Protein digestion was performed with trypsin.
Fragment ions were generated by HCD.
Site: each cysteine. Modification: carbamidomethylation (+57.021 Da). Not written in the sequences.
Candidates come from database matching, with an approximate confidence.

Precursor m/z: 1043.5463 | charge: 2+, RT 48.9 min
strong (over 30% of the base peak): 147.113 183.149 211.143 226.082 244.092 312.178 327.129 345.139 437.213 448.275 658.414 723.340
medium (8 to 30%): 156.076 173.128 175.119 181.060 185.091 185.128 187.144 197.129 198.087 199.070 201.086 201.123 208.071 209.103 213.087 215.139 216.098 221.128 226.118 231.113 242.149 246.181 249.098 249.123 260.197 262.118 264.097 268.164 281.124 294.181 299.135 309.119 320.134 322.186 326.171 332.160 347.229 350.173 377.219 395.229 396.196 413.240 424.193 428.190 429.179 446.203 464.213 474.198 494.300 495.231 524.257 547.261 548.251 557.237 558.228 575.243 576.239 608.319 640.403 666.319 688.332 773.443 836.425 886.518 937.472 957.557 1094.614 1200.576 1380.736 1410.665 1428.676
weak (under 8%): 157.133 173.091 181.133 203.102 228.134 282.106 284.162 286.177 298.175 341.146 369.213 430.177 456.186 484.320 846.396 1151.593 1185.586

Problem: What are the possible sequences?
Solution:
- ENTFTLGTQHALDPLTTVK (99%)

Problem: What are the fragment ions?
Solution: 147.113 -> y1, 216.098 -> a2, 226.082 -> b2-18, 244.092 -> b2, 246.181 -> y2, 322.186 -> int HAL, 326.171 -> int LDP, 327.129 -> b3-18, 332.160 -> int TFT-18, 345.139 -> b3, 347.229 -> y3, 350.173 -> int TFT, 413.240 -> int PLTT, 424.193 -> int GTQH, 437.213 -> int HALD, 448.275 -> y4, 464.213 -> int NTFT, 474.198 -> b4-18, 575.243 -> b5-18, 640.403 -> y6-18, 658.414 -> y6, 688.332 -> b6-18, 773.443 -> y7, 846.396 -> b8-18, 886.518 -> y8, 957.557 -> y9, 1094.614 -> y10, 1200.576 -> b11, 1380.736 -> y13, 1410.665 -> b13-18, 1428.676 -> b13

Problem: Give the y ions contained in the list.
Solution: y1, y2, y3, y4, y6, y7, y8, y9, y10 and y13.

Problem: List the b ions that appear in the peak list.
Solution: b2, b3, b11 and b13.

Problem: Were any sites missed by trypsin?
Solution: No missed cleavages.

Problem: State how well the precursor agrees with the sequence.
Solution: That is an error of +1.8 ppm, since the calculated m/z is 1043.5444.